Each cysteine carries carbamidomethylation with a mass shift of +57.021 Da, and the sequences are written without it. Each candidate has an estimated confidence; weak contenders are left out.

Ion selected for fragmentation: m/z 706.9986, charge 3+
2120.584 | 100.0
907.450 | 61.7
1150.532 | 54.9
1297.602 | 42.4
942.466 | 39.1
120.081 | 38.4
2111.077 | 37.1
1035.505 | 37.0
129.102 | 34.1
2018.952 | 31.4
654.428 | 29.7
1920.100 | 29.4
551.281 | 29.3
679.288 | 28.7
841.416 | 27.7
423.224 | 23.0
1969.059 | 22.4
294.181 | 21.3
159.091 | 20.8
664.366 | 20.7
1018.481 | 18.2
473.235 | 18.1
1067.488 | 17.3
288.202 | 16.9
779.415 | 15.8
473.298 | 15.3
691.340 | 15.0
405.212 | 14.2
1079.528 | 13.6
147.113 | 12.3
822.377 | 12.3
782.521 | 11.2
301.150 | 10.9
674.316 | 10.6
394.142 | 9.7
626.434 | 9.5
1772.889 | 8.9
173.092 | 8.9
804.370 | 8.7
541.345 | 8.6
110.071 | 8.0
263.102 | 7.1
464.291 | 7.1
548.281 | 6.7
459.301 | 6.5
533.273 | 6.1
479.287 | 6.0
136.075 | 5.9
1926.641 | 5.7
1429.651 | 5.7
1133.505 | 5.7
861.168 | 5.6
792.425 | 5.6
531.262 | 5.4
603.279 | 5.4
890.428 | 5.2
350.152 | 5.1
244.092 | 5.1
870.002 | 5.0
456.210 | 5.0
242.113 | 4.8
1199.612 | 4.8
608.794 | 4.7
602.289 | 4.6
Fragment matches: 147.11 y1 | 294.18 y2 | 423.22 y3 | 551.28 y4 | 664.37 y5 | 792.43 y6 | 907.45 y7 | 1035.51 y8 | 1150.53 y9 | 1297.60 y10 | 173.09 b2 | 473.24 b5 | 691.34 b7 | 822.38 b8 | 129.10 y1-H2O | 405.21 y3-H2O | 533.27 y4-H2O | 890.43 y7-NH3 | 1018.48 y8-NH3 | 1133.51 y9-NH3 | 242.11 b3-H2O | 456.21 b5-NH3 | 602.29 b6-H2O | 603.28 b6-NH3 | 674.32 b7-NH3 | 804.37 b8-H2O | 244.09 internal DQ | 263.10 internal FD | 301.15 internal SNV | 350.15 internal FAM | 394.14 internal MFD | 120.08 imm. F
Top hit: ATSNVFAMFDQS[Formyl]QIQEFK (prob. 90%)
PTMs: formylation on S12 | Formula: C94H139N23O31S | Monoisotopic mass: 2117.9728 Da | Mass error: +0.5 ppm | Cleavages seen: 13 of 17 | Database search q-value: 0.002 | Neutral mass: 2117.974 Da | Residues whose order the peaks leave open: A1-T2, S3-V5, F6-A7

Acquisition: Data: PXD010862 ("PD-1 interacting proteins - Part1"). The sample was obtained from Mus musculus. The sample: material: CD4+ effector T cells; extract: Strep-Tactin affinity purification of PD-1 complexes. Digestion was done with trypsin. Run on Orbitrap Fusion Lumos. Charge deconvolution was applied to those fragments whose charge was readable.